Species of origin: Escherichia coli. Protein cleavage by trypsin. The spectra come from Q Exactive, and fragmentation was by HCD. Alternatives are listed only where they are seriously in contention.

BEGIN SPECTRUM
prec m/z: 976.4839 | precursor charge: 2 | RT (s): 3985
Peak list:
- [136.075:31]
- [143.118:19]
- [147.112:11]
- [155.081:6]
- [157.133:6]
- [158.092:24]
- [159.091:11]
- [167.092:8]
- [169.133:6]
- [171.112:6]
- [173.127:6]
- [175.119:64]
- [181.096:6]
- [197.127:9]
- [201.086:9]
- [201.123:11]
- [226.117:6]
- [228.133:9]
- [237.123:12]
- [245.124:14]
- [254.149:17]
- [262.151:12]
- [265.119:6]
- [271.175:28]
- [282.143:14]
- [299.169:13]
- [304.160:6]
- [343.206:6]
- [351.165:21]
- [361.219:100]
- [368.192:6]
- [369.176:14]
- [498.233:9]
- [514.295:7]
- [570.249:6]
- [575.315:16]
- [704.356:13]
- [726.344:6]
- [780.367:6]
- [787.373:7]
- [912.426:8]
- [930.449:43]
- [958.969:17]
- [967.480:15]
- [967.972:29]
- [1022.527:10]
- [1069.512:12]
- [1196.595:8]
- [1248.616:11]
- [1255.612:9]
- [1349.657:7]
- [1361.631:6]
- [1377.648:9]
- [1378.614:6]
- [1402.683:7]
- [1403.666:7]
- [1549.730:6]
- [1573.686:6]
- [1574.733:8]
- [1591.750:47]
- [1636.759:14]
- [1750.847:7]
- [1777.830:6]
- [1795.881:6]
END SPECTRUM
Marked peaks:
175.119,y1
262.151,y2
361.219,y3
575.315,y5
704.356,y6
930.449,y8
299.169,b2
1022.527,b7
1248.616,b9
1377.648,b10
1591.750,b12
245.124,y2-NH3
343.206,y3-H2O
1255.612,y10-NH3
1402.683,y11-NH3
1549.730,y12-NH3
1636.759,y13-NH3
282.143,b2-NH3
368.192,b3-H2O
369.176,b3-NH3
1574.733,b12-NH3
787.373,b12-H2O^2
158.092,a1
271.175,a2
1349.657,a10
967.480,p-H2O^2
967.972,p-NH3^2
173.127,int(LS-CO)
201.123,int(LS)
159.091,W immonium
Potential peptides:
1. [Carbamidomethyl]-QLSFFWRPEEVDVSR (55%)